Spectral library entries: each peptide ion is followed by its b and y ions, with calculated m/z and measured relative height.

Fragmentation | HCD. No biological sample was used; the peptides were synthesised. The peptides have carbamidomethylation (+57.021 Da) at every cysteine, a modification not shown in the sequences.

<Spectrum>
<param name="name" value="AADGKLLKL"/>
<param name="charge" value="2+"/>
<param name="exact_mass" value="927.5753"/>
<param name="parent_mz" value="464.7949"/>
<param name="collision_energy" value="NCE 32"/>
<moz>132.1019 143.0815 258.1085 260.1969 307.7336 336.2444 373.2809 393.7578 399.2476 429.2764 443.2249 486.3650 556.3090 614.4600 669.3930 671.4814 786.5084 797.4880 857.5455</moz>
<y>240 629 40 300 20 210 120 529 20 400 40 120 120 50 240 240 999 40 150</y>
<assignment>"y1" "b2" "b3" "y2" "y5^2+" "y6^2+" "y3" "y7^2+" "b8^2+" "y8^2+" "b5" "y4" "b6" "y5" "b7" "y6" "y7" "b8" "y8"</assignment>
</Spectrum>

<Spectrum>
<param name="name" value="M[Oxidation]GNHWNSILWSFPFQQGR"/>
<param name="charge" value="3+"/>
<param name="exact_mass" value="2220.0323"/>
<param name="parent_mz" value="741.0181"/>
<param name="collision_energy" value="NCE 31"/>
<moz>175.1190 232.1404 360.1990 366.6930 422.1638 440.2272 478.7058 488.2576 535.2478 628.2875 635.3260 642.2453 732.3787 733.3830 756.2882 843.3203 879.4471 956.4043 966.4792 1069.4884 1152.5585 1255.5677 1265.6426</moz>
<y>30 40 40 190 30 40 10 80 20 30 110 20 999 380 20 60 170 90 260 110 90 30 20</y>
<assignment>"y1" "y2" "y3" "y6^2+" "b7^2+" "y7^2+" "b8^2+" "y4" "b9^2+" "b10^2+" "y5" "b5" "y6" "y12^2+" "b6" "b7" "y7" "b8" "y8" "b9" "y9" "b10" "y10"</assignment>
</Spectrum>

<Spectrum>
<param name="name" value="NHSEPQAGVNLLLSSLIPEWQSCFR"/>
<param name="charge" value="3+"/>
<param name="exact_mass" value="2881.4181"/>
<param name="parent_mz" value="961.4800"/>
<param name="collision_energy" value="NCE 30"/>
<moz>175.1190 252.1091 411.1805 460.7147 468.1837 482.2180 517.7361 555.2453 569.2501 574.2782 611.7873 630.8202 687.3622 693.2951 697.3086 730.8782 764.3322 821.3536 883.3879 920.4221 1012.4305 1034.4650 1109.4833 1147.5491 1222.5674 1260.6332 1335.6514 1422.6835 1509.7155</moz>
<y>20 30 10 70 40 10 140 130 40 639 10 310 160 30 40 40 40 30 120 70 30 90 999 100 160 70 40 30 40</y>
<assignment>"y1" "b2" "b8^2+" "b9^2+" "b4" "y3" "b10^2+" "y8^2+" "y4" "b11^2+" "y9^2+" "b12^2+" "b13^2+" "b6" "y5" "b14^2+" "b7" "b8" "y6" "b9" "y7" "b10" "y8" "b11" "y9" "b12" "y10" "y11" "y12"</assignment>
</Spectrum>

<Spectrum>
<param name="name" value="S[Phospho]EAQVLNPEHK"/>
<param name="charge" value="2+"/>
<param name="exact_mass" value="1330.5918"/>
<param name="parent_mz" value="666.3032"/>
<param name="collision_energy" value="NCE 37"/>
<moz>147.1128 284.1717 297.0482 368.0854 413.2143 496.1439 510.2671 595.2123 624.3100 737.3940 836.4625 964.5211 1035.5582</moz>
<y>130 699 180 190 70 60 999 20 390 559 360 170 70</y>
<assignment>"y1" "y2" "b2" "b3" "y3" "b4" "y4" "b5" "y5" "y6" "y7" "y8" "y9"</assignment>
</Spectrum>

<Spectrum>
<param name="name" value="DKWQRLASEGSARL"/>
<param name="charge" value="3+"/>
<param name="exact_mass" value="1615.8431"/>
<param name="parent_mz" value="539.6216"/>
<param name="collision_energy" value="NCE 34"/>
<moz>132.1019 244.1292 357.6877 359.2401 414.2298 430.2085 446.2722 449.7483 493.2643 503.2936 530.2989 594.3282 632.3362 687.3679 719.3682 743.3815 751.4153 790.4053 903.4894</moz>
<y>80 90 40 10 10 40 20 10 10 170 70 340 60 999 140 60 50 50 30</y>
<assignment>"y1" "b2" "b5^2+" "y3" "b6^2+" "b3" "y4" "b7^2+" "b8^2+" "y5" "y10^2+" "y11^2+" "y6" "y12^2+" "y7" "b13^2+" "y13^2+" "y8" "y9"</assignment>
</Spectrum>